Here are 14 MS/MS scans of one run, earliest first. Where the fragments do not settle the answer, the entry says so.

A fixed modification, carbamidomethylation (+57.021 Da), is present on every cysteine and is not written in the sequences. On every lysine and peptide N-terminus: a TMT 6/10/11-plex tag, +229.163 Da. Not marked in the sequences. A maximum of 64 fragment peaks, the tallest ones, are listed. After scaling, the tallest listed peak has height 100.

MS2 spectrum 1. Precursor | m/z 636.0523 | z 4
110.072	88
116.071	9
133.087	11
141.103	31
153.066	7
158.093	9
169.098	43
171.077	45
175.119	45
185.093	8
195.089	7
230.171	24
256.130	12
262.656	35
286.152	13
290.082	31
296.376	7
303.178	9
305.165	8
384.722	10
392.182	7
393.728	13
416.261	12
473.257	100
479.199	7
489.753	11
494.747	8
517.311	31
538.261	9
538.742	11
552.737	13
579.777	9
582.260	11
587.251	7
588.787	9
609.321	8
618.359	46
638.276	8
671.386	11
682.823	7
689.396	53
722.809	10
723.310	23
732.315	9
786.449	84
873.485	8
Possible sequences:
  SSS[Phospho]PGAGGGHSTSTSTSPATTLQR | low, 55%
  SS[Phospho]SPGAGGGHSTSTSTSPATTLQR | very low, 25%
  S[Phospho]SSPGAGGGHSTSTSTSPATTLQR | very low, 5%
  another sequence or form | very low, 15%
Positional isomers that this scan does not fully resolve.
Source protein: IQ motif and SEC7 domain-containing protein 2 (Iqsec2, Q5DU25); Protein positions: 212-235; Organism: Mus musculus
Ion assignments (top candidate): 110.072 imm. H; 141.103 int(PA-CO); 158.093 y1-NH3; 169.098 int(PA); 175.119 y1; 185.093 int(SP); 195.089 int(GH); 230.171 tag ion; 256.130 int(SPA); 286.152 y2-NH3; 303.178 y2; 384.722 y7-H2O 2+; 393.728 y7 2+; 416.261 y3; 473.257 b3-H3PO4; 517.311 y4; 552.737 b10 2+; 587.251 b11-H2O 2+; 618.359 y5; 671.386 y6-H2O; 689.396 y6; 786.449 y7; 873.485 y8

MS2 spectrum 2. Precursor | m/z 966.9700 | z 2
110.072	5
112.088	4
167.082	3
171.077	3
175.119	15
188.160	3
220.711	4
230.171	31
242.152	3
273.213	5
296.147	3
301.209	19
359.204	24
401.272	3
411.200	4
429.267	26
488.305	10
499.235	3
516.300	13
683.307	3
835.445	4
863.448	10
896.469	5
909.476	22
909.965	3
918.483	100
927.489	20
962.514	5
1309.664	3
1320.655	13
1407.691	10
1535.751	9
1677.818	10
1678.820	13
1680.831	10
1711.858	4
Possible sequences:
  AQSPSYVTSTGVS[Phospho]PSR | medium, 65%
  AQSPSYVTS[Phospho]TGVSPSR | very low, 10%
  AQSPSYVTST[Phospho]GVSPSR | very low, 5%
  AQSPSYVT[Phospho]STGVSPSR | very low, 5%
Positional isomers that this scan does not fully resolve.
Source protein: Plakophilin-4 (Pkp4, Q68FH0); Protein positions: 218-233; Organism: Mus musculus
Ion assignments (top candidate): 112.088 imm. R-NH3; 175.119 y1; 230.171 tag ion; 273.213 a1; 301.209 b1; 359.204 y3; 401.272 a2; 429.267 b2; 488.305 a3; 516.300 b3; 863.448 b6; 962.514 b7

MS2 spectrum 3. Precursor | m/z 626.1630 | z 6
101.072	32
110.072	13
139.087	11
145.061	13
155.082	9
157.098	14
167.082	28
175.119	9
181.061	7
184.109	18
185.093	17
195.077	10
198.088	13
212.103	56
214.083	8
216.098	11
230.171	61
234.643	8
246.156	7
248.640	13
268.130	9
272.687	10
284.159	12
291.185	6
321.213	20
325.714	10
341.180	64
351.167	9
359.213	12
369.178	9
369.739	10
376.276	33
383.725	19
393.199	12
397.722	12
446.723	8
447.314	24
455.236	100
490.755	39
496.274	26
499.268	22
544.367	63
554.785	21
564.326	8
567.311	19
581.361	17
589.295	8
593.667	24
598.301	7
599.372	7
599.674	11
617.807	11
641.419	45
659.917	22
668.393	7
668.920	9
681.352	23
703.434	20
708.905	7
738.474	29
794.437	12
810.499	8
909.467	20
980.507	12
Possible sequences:
  EHANIDAQSGSQAPNPSTTISPGKS[Phospho]PPPAK | fairly high, 95%
  EHANIDAQSGSQAPNPSTTIS[Phospho]PGKSPPPAK | very low, 5%
Positional isomers that this scan does not fully resolve.
Bond coverage: 15 of 29; Source protein: NAD-dependent protein deacetylase sirtuin-2 (Sirt2, Q8VDQ8); Protein positions: 348-377; Organism: Mus musculus
Ion assignments (top candidate): 101.072 imm. Q; 110.072 imm. H; 145.061 int(SG); 155.082 int(PG); 157.098 int(PS-CO); 167.082 int(PS-H2O); 184.109 int(PN-CO); 185.093 int(PS); 198.088 int(QS-H2O); 212.103 int(PN); 216.098 int(QS); 230.171 tag ion; 248.640 b2 2+; 272.687 y3 2+; 284.159 b3 2+; 321.213 y4 2+; 341.180 b4 2+; 359.213 b1; 369.739 y5 2+; 376.276 y1; 397.722 b5 2+; 446.723 b6-NH3 2+; 447.314 y2; 455.236 b6 2+; 490.755 b7 2+; 496.274 b2; 544.367 y3; 554.785 b8 2+; 567.311 b3; 589.295 b9-H2O 2+; 598.301 b9 2+; 599.372 int(SPGK); 617.807 b10-H2O 2+; 641.419 y4; 659.917 y9-H3PO4 2+; 681.352 b4; 703.434 y10-H3PO4 2+; 708.905 y9 2+; 738.474 y5; 794.437 b5; 810.499 y12-H3PO4 2+; 909.467 b6; 980.507 b7

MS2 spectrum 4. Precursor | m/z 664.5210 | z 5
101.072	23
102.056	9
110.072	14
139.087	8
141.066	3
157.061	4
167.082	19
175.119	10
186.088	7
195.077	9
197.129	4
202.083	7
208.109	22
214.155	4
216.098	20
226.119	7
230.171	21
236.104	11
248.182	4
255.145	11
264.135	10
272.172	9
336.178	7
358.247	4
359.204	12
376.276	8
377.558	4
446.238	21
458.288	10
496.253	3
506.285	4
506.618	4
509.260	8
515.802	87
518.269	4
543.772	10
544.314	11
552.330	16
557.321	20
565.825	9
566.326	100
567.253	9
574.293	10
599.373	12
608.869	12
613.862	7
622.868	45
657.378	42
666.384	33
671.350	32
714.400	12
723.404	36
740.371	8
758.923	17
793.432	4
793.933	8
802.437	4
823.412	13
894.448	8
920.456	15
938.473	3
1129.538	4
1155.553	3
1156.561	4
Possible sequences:
  KQAEDTISNASSQLSS[Phospho]PPTS[Phospho]PQSSPR | medium, 65%
  KQAEDTISNASSQLS[Phospho]SPPTS[Phospho]PQSSPR | very low, 25%
Positional isomers that this scan does not fully resolve.
Source protein: Rap guanine nucleotide exchange factor 2 (Rapgef2, Q8CHG7); Protein positions: 1100-1125; Organism: Mus musculus
Ion assignments (top candidate): 101.072 imm. Q; 102.056 imm. E; 175.119 y1; 186.088 int(NA); 202.083 int(SN); 216.098 int(SQ); 226.119 int(PQ); 230.171 tag ion; 255.145 y2-NH3; 272.172 y2; 336.178 y6 2+; 358.247 b2 2+; 359.204 y3; 446.238 y4; 458.288 b4 2+; 515.802 b5 2+; 518.269 y10-H3PO4 2+; 557.321 b6-H2O 2+; 566.326 b6 2+; 567.253 y10 2+; 574.293 y5; 613.862 b7-H2O 2+; 622.868 b7 2+; 657.378 b8-H2O 2+; 666.384 b8 2+; 671.350 y6; 714.400 b9-H2O 2+; 723.404 b9 2+; 740.371 y7-H3PO4; 758.923 b10 2+; 793.432 b11-H2O 2+; 793.933 b11-NH3 2+; 802.437 b11 2+; 938.473 y9-H3PO4

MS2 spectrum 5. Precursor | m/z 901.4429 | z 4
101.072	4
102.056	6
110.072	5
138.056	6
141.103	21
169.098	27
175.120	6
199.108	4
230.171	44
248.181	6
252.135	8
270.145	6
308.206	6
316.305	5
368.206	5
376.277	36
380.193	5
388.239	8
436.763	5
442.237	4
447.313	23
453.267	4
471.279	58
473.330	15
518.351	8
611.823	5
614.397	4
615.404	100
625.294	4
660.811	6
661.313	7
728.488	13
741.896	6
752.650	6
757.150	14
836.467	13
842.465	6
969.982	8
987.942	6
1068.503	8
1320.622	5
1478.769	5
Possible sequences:
  SAT[Phospho]PATDGRAT[Phospho]PATEESTVPATQSSALPAAK | medium, 65%
  SAT[Phospho]PAT[Phospho]DGRATPATEESTVPATQSSALPAAK | very low, 20%
  another sequence or form | very low, 15%
Positional isomers that this scan does not fully resolve.
Source protein: CaM kinase-like vesicle-associated protein (Camkv, Q3UHL1); Protein positions: 436-466; Organism: Mus musculus
Ion assignments (top candidate): 101.072 imm. Q; 102.056 imm. E; 141.103 int(PA-CO); 169.098 int(PA); 230.171 tag ion; 252.135 int(PAT-H2O); 270.145 int(PAT); 308.206 y4 2+; 376.277 y1; 388.239 b2; 447.313 y2; 471.279 b3-H3PO4; 518.351 y3; 615.404 y4; 660.811 b11-H3PO4 2+; 661.313 b11-H3PO4 2+ isotope; 728.488 y5; 1320.622 b11-H3PO4

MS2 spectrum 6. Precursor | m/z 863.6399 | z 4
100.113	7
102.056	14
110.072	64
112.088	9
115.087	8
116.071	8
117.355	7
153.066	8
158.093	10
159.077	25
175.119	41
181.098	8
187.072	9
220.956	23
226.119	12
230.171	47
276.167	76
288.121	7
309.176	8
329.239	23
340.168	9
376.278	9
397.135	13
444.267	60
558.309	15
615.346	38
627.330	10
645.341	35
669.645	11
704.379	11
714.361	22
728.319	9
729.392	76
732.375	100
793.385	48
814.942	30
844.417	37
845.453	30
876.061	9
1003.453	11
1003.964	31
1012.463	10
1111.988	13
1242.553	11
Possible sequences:
  VDNSSLTGESEPQTRS[Phospho]PDCTHDNPLETR | very low, 30%
  VDNSSLTGES[Phospho]EPQTRSPDCTHDNPLETR | very low, 25%
  VDNSSLT[Phospho]GESEPQTRSPDCTHDNPLETR | very low, 25%
  VDNSSLTGESEPQT[Phospho]RSPDCTHDNPLETR | very low, 5%
Positional isomers that this scan does not fully resolve.
Source protein: Sodium/potassium-transporting ATPase subunit alpha-3 (Atp1a3, Q6PIC6); Protein positions: 203-230; Organism: Mus musculus
Ion assignments (top candidate): 102.056 imm. E; 110.072 imm. H; 112.088 imm. R-NH3; 158.093 y1-NH3; 159.077 int(TG); 175.119 y1; 187.072 int(GE); 226.119 int(PQ); 230.171 tag ion; 276.167 y2; 288.121 int(TGE); 329.239 b1; 444.267 b2; 558.309 b3; 615.346 y5; 627.330 b4-H2O; 645.341 b4; 704.379 a5; 714.361 b5-H2O; 729.392 y6; 732.375 b5; 844.417 y7; 845.453 b6; 1003.453 y17-H3PO4 2+; 1242.553 y10

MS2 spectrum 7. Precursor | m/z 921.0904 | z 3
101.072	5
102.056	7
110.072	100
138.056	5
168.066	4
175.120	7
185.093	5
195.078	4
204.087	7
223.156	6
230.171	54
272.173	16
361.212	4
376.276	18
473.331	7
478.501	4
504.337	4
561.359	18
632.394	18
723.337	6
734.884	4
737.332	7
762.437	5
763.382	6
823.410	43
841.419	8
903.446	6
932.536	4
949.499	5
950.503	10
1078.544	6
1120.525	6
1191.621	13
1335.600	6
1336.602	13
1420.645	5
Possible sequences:
  MVSSEGS[Phospho]TESEHLEGMEAGQK | low, 45%
  MVSSEGSTES[Phospho]EHLEGMEAGQK | very low, 20%
  MVSSEGST[Phospho]ESEHLEGMEAGQK | very low, 20%
  MVS[Phospho]SEGSTESEHLEGMEAGQK | very low, 5%
Positional isomers that this scan does not fully resolve.
Source protein: Liprin-alpha-2 (Ppfia2, Q8BSS9); Protein positions: 230-250; Organism: Mus musculus
Ion assignments (top candidate): 101.072 imm. Q; 102.056 imm. E; 110.072 imm. H; 230.171 tag ion; 361.212 b1; 376.276 y1; 504.337 y2; 561.359 y3; 632.394 y4; 763.382 b5; 949.499 y7; 1078.544 y8; 1191.621 y9; 1335.600 b11-H3PO4

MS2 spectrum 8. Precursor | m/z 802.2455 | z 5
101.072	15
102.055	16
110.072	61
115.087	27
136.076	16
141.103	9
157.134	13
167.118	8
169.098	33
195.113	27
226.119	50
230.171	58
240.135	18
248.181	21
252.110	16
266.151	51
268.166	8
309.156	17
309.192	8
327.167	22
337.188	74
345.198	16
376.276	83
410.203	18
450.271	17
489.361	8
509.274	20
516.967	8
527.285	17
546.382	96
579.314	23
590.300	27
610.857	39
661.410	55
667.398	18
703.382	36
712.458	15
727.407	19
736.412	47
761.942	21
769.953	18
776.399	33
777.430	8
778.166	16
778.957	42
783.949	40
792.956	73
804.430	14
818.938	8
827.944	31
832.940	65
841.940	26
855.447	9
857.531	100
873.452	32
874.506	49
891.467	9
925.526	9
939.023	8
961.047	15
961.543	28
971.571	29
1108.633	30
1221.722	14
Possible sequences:
  NSS[Phospho]AITSPKGSLPPAALEPQTTVIHNPVDGIK | very low, 25%
  NSSAITS[Phospho]PKGSLPPAALEPQTTVIHNPVDGIK | very low, 25%
  NS[Phospho]SAITSPKGSLPPAALEPQTTVIHNPVDGIK | very low, 15%
  NSSAIT[Phospho]SPKGSLPPAALEPQTTVIHNPVDGIK | very low, 10%
  another sequence or form | very low, 25%
Positional isomers that this scan does not fully resolve.
Source protein: Calcium/calmodulin-dependent protein kinase type II subunit beta (Camk2b, P28652); Protein positions: 361-392; Organism: Mus musculus
Ion assignments (top candidate): 101.072 imm. Q; 102.055 imm. E; 110.072 imm. H; 230.171 tag ion; 240.135 int(PAA); 266.151 int(PPA); 309.156 int(PQT-H2O); 327.167 int(PQT); 337.188 int(PPAA); 376.276 y1; 450.271 int(PPAAL); 489.361 y2; 527.285 int(PQTTV); 546.382 y3; 579.314 int(PPAALE); 661.410 y4; 712.458 int(PKGSL); 761.942 y12 2+; 776.399 b11-NH3 2+; 832.940 b12-NH3 2+; 857.531 y6; 874.506 y14 2+; 939.023 y15 2+; 971.571 y7; 1108.633 y8; 1221.722 y9

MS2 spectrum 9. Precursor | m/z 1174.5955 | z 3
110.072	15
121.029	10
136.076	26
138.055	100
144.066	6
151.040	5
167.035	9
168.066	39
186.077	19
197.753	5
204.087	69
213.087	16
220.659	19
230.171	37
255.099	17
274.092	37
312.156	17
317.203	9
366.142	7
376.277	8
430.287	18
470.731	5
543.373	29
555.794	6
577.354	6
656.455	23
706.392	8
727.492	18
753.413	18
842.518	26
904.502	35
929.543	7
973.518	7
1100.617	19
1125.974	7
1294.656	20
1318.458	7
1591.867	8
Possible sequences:
  SLLLADSNGYTNLPDVVQPSHS[Phospho]PTENSK | high, 98%
Bond coverage: 13 of 27; Source protein: Misshapen-like kinase 1 (Mink1, Q9JM52); Protein positions: 873-900; Organism: Mus musculus
Ion assignments: 110.072 imm. H; 136.076 imm. Y; 230.171 tag ion; 312.156 int(PDV); 317.203 b1; 376.277 y1; 430.287 b2; 543.373 b3; 555.794 y8-H3PO4 2+; 577.354 y3; 656.455 b4; 706.392 y4; 727.492 b5; 842.518 b6; 904.502 y6; 929.543 b7; 973.518 y7-H3PO4; 1100.617 b9; 1294.656 y10-H3PO4; 1591.867 b13

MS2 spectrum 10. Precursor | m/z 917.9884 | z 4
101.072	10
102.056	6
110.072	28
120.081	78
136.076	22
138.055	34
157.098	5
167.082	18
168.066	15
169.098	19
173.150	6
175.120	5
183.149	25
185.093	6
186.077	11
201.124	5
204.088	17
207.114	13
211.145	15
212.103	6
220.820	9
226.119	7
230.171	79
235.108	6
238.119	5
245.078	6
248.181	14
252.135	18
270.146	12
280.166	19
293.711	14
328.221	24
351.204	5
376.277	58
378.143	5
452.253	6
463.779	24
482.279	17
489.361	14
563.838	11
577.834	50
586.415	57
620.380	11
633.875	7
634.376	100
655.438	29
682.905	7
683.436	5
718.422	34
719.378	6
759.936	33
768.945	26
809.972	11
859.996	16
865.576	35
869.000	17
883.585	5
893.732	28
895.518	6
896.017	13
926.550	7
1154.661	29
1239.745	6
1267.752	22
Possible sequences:
  HKSDVEIPATVTAFSFEDDSAPLS[Phospho]PLK | fairly high, 90%
Bond coverage: 11 of 26; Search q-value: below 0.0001; Source protein: Gamma-adducin (Add3, Q9QYB5); Protein positions: 400-426; Organism: Mus musculus
Ion assignments: 102.056 imm. E; 110.072 imm. H; 120.081 imm. F; 169.098 int(PA); 183.149 int(IP-CO); 201.124 int(TV); 207.114 int(FS-CO); 211.145 int(IP); 230.171 tag ion; 235.108 int(FS); 245.078 int(ED); 252.135 int(PAT-H2O); 270.146 int(PAT); 293.711 y3 2+; 328.221 y4-H3PO4 2+; 376.277 y1; 378.143 int(PLS[Phospho]); 463.779 b4 2+; 482.279 y6 2+; 489.361 y2; 577.834 b6 2+; 586.415 y3; 634.376 b7 2+; 655.438 y4-H3PO4; 682.905 b8 2+; 718.422 b9 2+; 759.936 b10-H2O 2+; 768.945 b10 2+; 809.972 b11-NH3 2+; 859.996 b12-H2O 2+; 865.576 y6-H3PO4; 869.000 b12 2+; 895.518 b13-H2O 2+; 896.017 b13-NH3 2+; 926.550 b4; 1154.661 b6; 1239.745 a7; 1267.752 b7

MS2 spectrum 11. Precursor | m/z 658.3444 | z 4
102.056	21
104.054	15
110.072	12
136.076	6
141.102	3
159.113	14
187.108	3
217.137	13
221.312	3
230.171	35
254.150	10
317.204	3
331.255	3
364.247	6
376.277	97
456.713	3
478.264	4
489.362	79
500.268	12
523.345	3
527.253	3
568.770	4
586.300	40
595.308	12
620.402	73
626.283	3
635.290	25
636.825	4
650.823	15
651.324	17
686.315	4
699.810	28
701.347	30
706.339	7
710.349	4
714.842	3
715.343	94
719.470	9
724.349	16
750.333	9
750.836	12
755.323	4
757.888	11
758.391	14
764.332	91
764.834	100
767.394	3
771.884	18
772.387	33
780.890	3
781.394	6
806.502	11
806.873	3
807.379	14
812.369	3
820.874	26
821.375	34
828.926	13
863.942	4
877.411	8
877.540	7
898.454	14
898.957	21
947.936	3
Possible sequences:
  SNS[Phospho]GRELTDEEILASVMIK | fairly high, 85%
  S[Phospho]NSGRELTDEEILASVMIK | very low, 10%
Positional isomers that this scan does not fully resolve.
Bond coverage: 12 of 18; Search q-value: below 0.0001; Source protein: WD repeat-containing protein 44 (Wdr44, Q6NVE8); Protein positions: 344-362; Organism: Mus musculus
Ion assignments (top candidate): 102.056 imm. E; 104.054 imm. M; 159.113 int(SV-CO); 187.108 int(SV); 230.171 tag ion; 317.204 b1; 376.277 y1; 478.264 b7-H3PO4 2+; 489.362 y2; 500.268 b3-H3PO4; 527.253 b7 2+; 568.770 b8-H2O 2+; 586.300 b9-H3PO4 2+; 620.402 y3; 626.283 b9-H2O 2+; 635.290 b9 2+; 650.823 b10-H3PO4 2+; 651.324 b10-H3PO4 2+ isotope; 699.810 b10 2+; 715.343 b11-H3PO4 2+; 719.470 y4; 755.323 b11-H2O 2+; 764.332 b11 2+; 764.834 b11 2+ isotope; 771.884 b12-H3PO4 2+; 772.387 b12-H3PO4 2+ isotope; 806.502 y5; 820.874 b12 2+; 821.375 b12 2+ isotope; 863.942 b14-H3PO4 2+; 877.411 b13 2+; 877.540 y6; 947.936 b15-NH3 2+

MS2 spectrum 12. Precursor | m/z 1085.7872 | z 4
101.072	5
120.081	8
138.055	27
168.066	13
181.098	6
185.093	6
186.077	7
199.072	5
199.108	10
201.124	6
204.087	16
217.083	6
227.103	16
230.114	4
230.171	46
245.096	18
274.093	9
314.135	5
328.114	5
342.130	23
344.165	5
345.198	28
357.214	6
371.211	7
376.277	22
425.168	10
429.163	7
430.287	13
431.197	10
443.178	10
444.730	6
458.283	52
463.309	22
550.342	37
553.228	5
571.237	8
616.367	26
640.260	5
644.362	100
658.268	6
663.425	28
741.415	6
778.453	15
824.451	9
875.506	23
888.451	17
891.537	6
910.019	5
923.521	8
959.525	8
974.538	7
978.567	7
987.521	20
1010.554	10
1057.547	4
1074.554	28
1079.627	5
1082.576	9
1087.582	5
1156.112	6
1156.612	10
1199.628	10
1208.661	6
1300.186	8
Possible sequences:
  DLWPM[Oxidation]VSPEDTQSLSFSEES[Phospho]PSKETSLDISSK | high, 98%
Bond coverage: 17 of 31; Source protein: Microtubule-associated protein 1A (Map1a, Q9QYR6); Protein positions: 1171-1202; Organism: Mus musculus
Ion assignments: 101.072 imm. Q; 120.081 imm. F; 185.093 int(SP); 199.072 int(DT-H2O); 199.108 int(PE-CO); 201.124 int(SL); 217.083 int(DT); 227.103 int(PE); 230.114 int(TQ); 230.171 tag ion; 245.096 int(PM[Oxidation]); 314.135 int(SPE); 342.130 int(PED); 344.165 int(PM[Oxidation]V); 345.198 b1; 376.277 y1; 429.163 int(SPED); 430.287 a2; 431.197 int(PM[Oxidation]VS); 443.178 int(PEDT); 458.283 b2; 463.309 y2; 550.342 y3; 571.237 int(PEDTQ); 616.367 a3; 644.362 b3; 658.268 int(PEDTQS); 663.425 y4; 741.415 b4; 778.453 y5; 824.451 b5-CH4SO; 875.506 y12 2+; 888.451 b5; 891.537 y6; 910.019 y13-H3PO4 2+; 923.521 b6-CH4SO; 959.525 a6; 974.538 y14-H3PO4 2+; 978.567 y7; 987.521 b6; 1010.554 b7-CH4SO; 1074.554 b7; 1079.627 y8; 1082.576 y16-H3PO4 2+; 1156.112 y17-H3PO4 2+; 1156.612 y17-H3PO4 2+ isotope; 1199.628 y18-H3PO4 2+; 1208.661 y9

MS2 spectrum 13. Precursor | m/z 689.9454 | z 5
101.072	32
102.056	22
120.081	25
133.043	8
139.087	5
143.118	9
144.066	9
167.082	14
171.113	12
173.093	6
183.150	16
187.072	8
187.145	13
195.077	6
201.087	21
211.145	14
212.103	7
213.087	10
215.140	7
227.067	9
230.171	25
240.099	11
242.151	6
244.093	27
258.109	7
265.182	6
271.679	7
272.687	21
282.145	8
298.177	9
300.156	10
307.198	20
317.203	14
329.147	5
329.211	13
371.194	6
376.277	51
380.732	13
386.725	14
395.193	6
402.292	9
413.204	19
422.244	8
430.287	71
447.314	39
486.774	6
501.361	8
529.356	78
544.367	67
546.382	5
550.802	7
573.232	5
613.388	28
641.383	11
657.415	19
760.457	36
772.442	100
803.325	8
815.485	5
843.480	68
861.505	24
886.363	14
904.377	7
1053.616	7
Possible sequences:
  SLVQDAPLSDCTETIEGLAEQTFS[Phospho]PAK | high, 99%
Bond coverage: 10 of 26; Source protein: Alpha-adducin (Add1, E9Q1K3); Protein positions: 532-558; Organism: Mus musculus
Ion assignments: 101.072 imm. Q; 102.056 imm. E; 120.081 imm. F; 133.043 imm. C(cam); 143.118 int(GL-CO); 171.113 int(GL); 173.093 int(AE-CO); 183.150 int(PL-CO); 187.072 int(DA); 187.145 int(TI-CO); 201.087 int(AE); 211.145 int(PL); 215.140 int(TI); 230.171 tag ion; 240.099 int(EQ-H2O); 242.151 int(GLA); 244.093 int(QD); 258.109 int(EQ); 272.687 y3 2+; 282.145 int(IEG-H2O); 298.177 int(PLS); 300.156 int(IEG); 307.198 y4-H3PO4 2+; 317.203 b1; 329.147 int(AEQ); 371.194 int(EGLA); 376.277 y1; 380.732 y5-H3PO4 2+; 402.292 a2; 413.204 int(PLSD); 430.287 b2; 447.314 y2; 501.361 a3; 529.356 b3; 544.367 y3; 573.232 int(PLSDC); 613.388 y4-H3PO4; 657.415 b4; 760.457 y5-H3PO4; 772.442 b5; 815.485 a6; 843.480 b6; 861.505 y6-H3PO4; 1053.616 b8

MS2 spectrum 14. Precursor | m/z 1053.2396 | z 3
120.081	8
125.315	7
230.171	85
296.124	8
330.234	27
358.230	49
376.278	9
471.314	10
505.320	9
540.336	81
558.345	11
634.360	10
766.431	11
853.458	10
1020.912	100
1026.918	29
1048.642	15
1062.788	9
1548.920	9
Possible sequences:
  QLS[Phospho]PESLGTLQFGELSLGKEEK | medium, 80%
  QLSPES[Phospho]LGTLQFGELSLGKEEK | very low, 5%
  another sequence or form | very low, 15%
Positional isomers that this scan does not fully resolve.
Source protein: Microtubule-associated protein 1A (Map1a, Q9QYR6); Protein positions: 1203-1224; Organism: Mus musculus
Ion assignments (top candidate): 120.081 imm. F; 230.171 tag ion; 330.234 a1; 358.230 b1; 376.278 y1; 471.314 b2; 505.320 y2; 540.336 b3-H3PO4; 634.360 y3; 766.431 b5-H3PO4; 853.458 b6-H3PO4; 1048.642 y5

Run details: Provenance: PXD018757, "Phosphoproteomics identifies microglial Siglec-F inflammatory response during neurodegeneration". Sample source (organism): Mus musculus. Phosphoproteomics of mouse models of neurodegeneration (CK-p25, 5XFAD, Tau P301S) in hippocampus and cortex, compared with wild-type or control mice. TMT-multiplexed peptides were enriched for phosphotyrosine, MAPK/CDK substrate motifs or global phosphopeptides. Sample details: method: TMT labelled, phosphopeptide enrichment, LC-MS/MS. enzyme=trypsin. Peptides were fragmented with HCD.